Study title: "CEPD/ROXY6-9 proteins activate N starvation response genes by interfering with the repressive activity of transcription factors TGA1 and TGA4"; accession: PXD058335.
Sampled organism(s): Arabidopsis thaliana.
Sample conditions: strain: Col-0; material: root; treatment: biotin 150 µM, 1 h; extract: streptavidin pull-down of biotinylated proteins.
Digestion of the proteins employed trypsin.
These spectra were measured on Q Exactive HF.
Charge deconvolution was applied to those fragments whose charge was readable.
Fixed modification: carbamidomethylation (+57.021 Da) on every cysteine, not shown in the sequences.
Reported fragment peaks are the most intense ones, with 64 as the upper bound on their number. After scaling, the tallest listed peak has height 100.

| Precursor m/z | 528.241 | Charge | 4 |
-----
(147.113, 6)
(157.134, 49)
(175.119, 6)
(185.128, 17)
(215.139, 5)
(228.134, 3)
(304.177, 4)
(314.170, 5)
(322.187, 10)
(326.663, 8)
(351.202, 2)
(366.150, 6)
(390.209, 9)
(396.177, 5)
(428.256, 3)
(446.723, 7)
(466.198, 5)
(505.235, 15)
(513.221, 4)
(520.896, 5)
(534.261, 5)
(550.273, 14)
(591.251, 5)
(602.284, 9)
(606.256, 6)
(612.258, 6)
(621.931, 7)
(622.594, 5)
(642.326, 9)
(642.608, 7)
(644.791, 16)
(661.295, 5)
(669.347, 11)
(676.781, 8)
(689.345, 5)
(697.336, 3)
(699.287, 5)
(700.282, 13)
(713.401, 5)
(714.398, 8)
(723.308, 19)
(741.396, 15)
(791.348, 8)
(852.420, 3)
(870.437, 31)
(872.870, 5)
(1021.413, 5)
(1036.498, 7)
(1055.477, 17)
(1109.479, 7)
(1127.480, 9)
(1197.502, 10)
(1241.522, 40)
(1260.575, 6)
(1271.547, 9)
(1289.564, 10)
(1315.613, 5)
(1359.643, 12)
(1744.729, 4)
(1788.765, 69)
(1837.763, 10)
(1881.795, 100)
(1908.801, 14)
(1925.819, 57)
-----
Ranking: unassigned
Precursor neutral mass: 2108.935 Da